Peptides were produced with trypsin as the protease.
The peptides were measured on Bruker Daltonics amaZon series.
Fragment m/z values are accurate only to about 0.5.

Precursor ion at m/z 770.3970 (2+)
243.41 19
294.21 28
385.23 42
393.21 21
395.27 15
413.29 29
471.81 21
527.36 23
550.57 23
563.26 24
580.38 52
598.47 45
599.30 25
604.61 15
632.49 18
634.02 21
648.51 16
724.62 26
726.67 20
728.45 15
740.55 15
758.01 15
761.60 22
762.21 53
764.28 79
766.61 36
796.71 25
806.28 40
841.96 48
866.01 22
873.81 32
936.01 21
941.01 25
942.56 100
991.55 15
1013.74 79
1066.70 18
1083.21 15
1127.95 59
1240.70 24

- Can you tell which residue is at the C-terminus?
  The residue is lysine (K).

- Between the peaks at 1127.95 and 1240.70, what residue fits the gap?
  The two peaks differ by 112.75; this matches leucine or isoleucine (L/I), residue mass 113.08.

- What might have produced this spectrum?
  SPDINAPFSAFVFK (0.99)

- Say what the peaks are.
  294.21	y2
393.21	y3
942.56	y8
471.81	y8 2+
1013.74	y9
1127.95	y10
1240.70	y11
413.29	b4
527.36	b5
598.47	b6
395.27	b4-H2O
580.38	b6-H2O
385.23	a4
761.60	prec-H2O 2+

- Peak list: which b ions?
  b4, b5 and b6.

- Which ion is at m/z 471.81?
  m/z 471.81, ion y8 2+, the last 8 residues (PFSAFVFK), charge 2+.

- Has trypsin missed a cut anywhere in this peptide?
  None were missed.